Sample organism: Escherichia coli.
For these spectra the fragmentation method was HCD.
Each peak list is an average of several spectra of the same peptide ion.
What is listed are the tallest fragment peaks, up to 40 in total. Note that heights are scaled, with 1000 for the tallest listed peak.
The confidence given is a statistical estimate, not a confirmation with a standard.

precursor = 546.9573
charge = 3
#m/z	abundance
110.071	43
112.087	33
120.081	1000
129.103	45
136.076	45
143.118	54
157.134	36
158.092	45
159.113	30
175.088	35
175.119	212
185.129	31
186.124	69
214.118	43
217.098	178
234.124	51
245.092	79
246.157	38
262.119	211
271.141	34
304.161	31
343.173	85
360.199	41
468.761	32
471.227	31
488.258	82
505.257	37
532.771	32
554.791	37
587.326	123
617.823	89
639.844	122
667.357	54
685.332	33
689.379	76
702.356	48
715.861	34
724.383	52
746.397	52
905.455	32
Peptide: FNVGLVAITDVQNAR and a sodium ion in place of a proton (+21.982 Da), position not fixed by the fragments
Confidence: confident, 99%
Protein match: Outer membrane protein TolC (tolC, P02930)
Residues: 166-180
Protein's organism: Escherichia coli
Fragment annotation:
112.09 R-NH3 immonium
120.08 F immonium
157.13 internal AI-CO
158.09 y(1)-NH3
175.12 y(1)
185.13 internal AI
186.12 internal NV-CO
214.12 internal NV
234.12 a(2)
245.09 b(2)-NH3
246.16 y(2)
262.12 b(2)
271.14 internal NVG
343.17 b(3)-H2O
360.20 y(3)
471.23 y(4)-NH3
488.26 y(4)
505.26 y(9)++
554.79 y(10)++
587.33 y(5)
639.84 y(12)++
689.38 y(13)++
746.40 y(14)++